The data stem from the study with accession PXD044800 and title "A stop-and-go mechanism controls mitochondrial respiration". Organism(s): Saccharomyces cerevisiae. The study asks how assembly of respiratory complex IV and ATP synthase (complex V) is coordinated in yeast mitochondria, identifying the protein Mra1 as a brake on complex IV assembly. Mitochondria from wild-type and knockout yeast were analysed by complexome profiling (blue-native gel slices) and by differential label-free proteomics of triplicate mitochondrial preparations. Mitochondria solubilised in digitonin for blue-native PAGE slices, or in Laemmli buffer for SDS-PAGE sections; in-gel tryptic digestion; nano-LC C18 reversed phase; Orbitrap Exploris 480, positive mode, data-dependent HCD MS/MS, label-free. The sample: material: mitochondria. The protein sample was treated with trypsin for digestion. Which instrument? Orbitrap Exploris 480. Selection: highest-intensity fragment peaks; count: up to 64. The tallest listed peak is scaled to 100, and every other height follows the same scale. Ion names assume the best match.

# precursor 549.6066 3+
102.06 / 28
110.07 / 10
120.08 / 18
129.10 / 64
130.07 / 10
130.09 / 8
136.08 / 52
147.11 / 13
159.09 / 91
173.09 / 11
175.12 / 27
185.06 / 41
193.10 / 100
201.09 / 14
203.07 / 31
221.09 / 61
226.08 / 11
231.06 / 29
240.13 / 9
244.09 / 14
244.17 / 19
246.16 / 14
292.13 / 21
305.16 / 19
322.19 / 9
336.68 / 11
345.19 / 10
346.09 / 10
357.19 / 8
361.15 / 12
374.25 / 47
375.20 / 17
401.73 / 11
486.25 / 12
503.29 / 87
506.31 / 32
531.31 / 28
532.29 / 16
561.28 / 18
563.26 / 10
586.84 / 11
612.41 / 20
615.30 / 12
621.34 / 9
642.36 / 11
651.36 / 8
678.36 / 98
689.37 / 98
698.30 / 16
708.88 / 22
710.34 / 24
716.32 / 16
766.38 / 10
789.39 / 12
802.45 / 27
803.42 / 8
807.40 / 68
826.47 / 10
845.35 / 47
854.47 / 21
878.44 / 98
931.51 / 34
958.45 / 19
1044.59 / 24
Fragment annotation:
y1 +K 147.11
y3 +AR 374.25
y4 +E 503.29
y5 +W 689.37
y5++ 345.19
y6 +L 802.45
y6++ 401.73
y7 +E 931.51
y8 +L 1044.59
y9++ +K 586.84
y10++ +E 651.36
y11++ +D 708.88
y12++ +D 766.38
b2 +DD 231.06
b3 +D 346.09
b6 +EKL 716.32
b7 +E 845.35
b8 +L 958.45
y1-H2O 129.10
y1-NH3 130.09
y5-NH3++ 336.68
y10-H2O++ 642.36
b6-H2O 698.30
a2 203.07
int(EAR) 357.19
int(DEKL) 486.25
imm(E) 102.06
imm(W) 159.09
What it could be:
- DDDEKLELWEARK | 99%
Chemical formula: C71H111N19O26
Bonds covered: 11 of 12
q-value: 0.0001
From protein: D-lactate dehydrogenase [cytochrome] 1, mitochondrial (DLD1, P32891)
Protein positions: 425-437
Organism: Saccharomyces cerevisiae
Observed mass: 1645.798 Da
Stretches of unproven order: A11-R12